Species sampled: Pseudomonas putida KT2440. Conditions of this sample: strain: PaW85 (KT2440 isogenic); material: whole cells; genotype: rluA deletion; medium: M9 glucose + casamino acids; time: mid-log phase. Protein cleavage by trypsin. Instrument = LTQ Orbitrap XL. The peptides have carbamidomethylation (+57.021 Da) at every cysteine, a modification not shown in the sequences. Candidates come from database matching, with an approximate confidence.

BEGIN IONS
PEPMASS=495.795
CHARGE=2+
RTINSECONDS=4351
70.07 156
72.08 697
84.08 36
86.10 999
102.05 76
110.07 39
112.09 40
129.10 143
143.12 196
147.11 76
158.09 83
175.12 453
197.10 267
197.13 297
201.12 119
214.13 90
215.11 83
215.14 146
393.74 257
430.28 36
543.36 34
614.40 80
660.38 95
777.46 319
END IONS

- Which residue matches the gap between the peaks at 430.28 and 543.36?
  Taking the difference yields 113.08, in agreement with leucine or isoleucine (L/I), residue mass 113.08.

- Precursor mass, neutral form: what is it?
  989.575 Da, calculated as (m/z − 1.00728) × 2.

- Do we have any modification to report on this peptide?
  Nope.

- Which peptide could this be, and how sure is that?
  {"GRYALVVGR": "99%"}

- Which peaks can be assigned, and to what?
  {"175.12": "y1", "430.28": "y4", "543.36": "y5", "614.40": "y6", "777.46": "y7", "214.13": "b2", "660.38": "b6", "158.09": "y1-NH3", "215.11": "y2-NH3", "197.10": "b2-NH3", "72.08": "imm(V)", "86.10": "imm(L/I)", "112.09": "imm(R-NH3)"}

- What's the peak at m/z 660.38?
  m/z 660.38 is b6: the first 6 residues (GRYALV), charge 1+.

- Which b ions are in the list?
  b2 and b6.